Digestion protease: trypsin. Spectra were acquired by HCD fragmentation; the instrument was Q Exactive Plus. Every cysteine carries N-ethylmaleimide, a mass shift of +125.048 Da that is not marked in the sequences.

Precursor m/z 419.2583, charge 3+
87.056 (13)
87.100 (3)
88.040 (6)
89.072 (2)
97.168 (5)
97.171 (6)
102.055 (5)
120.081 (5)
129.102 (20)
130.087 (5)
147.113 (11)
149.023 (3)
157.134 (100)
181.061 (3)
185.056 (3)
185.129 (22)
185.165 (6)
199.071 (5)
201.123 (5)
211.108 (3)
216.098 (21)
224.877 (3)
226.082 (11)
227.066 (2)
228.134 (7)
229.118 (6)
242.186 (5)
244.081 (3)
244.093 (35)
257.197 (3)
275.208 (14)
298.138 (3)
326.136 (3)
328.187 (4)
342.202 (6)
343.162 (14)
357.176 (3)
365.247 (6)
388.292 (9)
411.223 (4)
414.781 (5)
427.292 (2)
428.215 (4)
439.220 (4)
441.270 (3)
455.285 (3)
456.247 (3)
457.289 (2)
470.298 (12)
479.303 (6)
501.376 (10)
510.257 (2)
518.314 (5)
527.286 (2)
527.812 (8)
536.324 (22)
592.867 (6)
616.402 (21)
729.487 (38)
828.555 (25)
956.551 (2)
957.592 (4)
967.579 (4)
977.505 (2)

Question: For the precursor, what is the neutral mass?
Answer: 1254.753 Da. Working: subtract the proton mass 1.00728 from the m/z, then multiply by 3.

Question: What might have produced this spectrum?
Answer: ALNEVLDILKK - high, 99%

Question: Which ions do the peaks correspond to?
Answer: N immonium at 87.056, D immonium at 88.040, E immonium at 102.055, y1-H2O at 129.102, y1-NH3 at 130.087, y1 at 147.113, a2 at 157.134, b2 at 185.129, internal-EV-CO at 201.123, internal-EV-H2O at 211.108, internal-NE-CO at 216.098, internal-NE-H2O at 226.082, internal-LN at 228.134, internal-EV at 229.118, internal-LK at 242.186, internal-NE at 244.093, y2-H2O at 257.197, y2 at 275.208, internal-VLD at 328.187, internal-EVL at 342.202, internal-NEV at 343.162, internal-LNE at 357.176, y6^2+ at 365.247, y3 at 388.292, y7^2+ at 414.781, b4 at 428.215, internal-VLDI at 441.270, internal-LDIL at 455.285, internal-LNEV at 456.247, y8-H2O^2+ at 470.298, y8^2+ at 479.303, y4 at 501.376, b5-NH3 at 510.257, b5 at 527.286, y9-NH3^2+ at 527.812, y9^2+ at 536.324, y10^2+ at 592.867, y5 at 616.402, y6 at 729.487, y7 at 828.555, y8 at 957.592

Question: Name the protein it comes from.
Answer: Protein unc-13 homolog 4B (stac, Q9VBY8), residues 473 to 483.

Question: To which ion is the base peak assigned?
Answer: m/z 157.134 represents a2, namely the first 2 residues (AL), charge 1+, minus CO.

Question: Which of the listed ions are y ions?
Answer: y1, y2, y3, y4, y5, y6, y7, y8, y9 and y10.

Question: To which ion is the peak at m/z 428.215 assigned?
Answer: The annotation at m/z 428.215 is b4, which stands for the first 4 residues (ALNE), charge 1+.